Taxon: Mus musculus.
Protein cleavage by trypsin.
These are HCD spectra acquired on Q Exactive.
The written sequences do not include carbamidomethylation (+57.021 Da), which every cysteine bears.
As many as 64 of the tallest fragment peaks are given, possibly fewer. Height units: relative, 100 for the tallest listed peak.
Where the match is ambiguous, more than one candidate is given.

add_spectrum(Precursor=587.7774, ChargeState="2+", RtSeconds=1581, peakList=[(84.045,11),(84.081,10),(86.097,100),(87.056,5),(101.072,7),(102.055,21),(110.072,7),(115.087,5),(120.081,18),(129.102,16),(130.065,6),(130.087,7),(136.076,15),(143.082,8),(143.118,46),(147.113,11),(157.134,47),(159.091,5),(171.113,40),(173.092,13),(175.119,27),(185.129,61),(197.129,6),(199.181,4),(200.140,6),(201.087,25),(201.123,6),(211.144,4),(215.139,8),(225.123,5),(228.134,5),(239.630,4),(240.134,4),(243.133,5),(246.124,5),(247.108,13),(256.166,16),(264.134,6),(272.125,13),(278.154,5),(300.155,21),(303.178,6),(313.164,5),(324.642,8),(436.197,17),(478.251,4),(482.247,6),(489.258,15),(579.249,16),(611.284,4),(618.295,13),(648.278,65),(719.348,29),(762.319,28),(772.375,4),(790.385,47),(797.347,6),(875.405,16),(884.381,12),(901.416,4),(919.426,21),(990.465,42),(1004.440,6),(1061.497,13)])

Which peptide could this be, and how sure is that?
GLELNPDTCR
Certainty: almost certain, 99%
Alternatives: none in contention

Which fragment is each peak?
175.119: y1
436.197: y3
648.278: y5
324.642: y5++
762.319: y6
875.405: y7
1004.440: y8
171.113: b2
300.155: b3
143.118: a2
84.045: E-H2O immonium
86.097: L/I immonium
87.056: N immonium
102.055: E immonium